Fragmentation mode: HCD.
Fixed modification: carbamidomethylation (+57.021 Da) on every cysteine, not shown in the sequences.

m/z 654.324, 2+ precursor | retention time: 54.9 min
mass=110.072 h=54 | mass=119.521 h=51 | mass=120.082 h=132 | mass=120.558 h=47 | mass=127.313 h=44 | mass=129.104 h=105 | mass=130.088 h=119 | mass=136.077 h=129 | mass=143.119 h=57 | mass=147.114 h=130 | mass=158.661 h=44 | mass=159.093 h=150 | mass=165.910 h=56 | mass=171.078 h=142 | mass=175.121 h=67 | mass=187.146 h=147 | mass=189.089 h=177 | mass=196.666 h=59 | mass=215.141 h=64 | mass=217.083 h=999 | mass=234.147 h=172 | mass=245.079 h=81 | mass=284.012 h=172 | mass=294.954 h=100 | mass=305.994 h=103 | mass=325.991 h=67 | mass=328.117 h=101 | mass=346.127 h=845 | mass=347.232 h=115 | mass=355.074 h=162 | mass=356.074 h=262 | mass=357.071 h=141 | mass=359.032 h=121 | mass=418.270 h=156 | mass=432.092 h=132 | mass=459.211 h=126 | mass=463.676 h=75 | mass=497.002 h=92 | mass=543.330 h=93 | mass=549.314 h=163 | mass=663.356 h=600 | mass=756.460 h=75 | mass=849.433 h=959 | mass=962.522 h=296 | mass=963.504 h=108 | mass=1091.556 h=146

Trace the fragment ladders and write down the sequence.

Taking the precursor at m/z 654.324 with its charge of 2+, we get a neutral mass of 1306.633 Da.

With water plus a proton (19.018) as the starting point, the y ladder from the C-terminus reads:
y1 147.114: +128.096 = K
y2 234.147: +87.033 = S
y3 347.232: +113.085 = L/I
y4 418.270: +71.038 = A
y5 549.314: +131.044 = M
y6 663.356: +114.042 = N
y7 849.433: +186.077 = W
y8 962.522: +113.089 = L/I
y9 1091.556: +129.034 = E
From the final y ion to the whole peptide (MH+): 216.08 = perhaps D + T, or E + S (order unknown)

b series, N-terminal residue first, counted from a proton (1.007):
b2 217.083: +216.076 = perhaps D + T, or E + S (order unknown)
b3 346.127: +129.044 = E
b4 459.211: +113.084 = L/I

That gives <216.076>ELWNMALSK; these steps do not settle the rest. Leu and Ile weigh the same, so both are written L.

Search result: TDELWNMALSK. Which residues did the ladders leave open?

216.076 Da is TD, whose residues add up to 216.075.
Whole peptide: calculated 1306.623 Da, measured 1306.633.

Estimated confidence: 0.99
Ions assigned:
- 129.104: y1-18
- 130.088: y1-17
- 147.114: y1
- 159.093: imm(W)
- 189.089: a2
- 217.083: b2
- 234.147: y2
- 245.079: DE internal
- 328.117: b3-18
- 346.127: b3
- 347.232: y3
- 418.270: y4
- 459.211: b4
- 549.314: y5
- 663.356: y6
- 849.433: y7
- 962.522: y8
- 1091.556: y9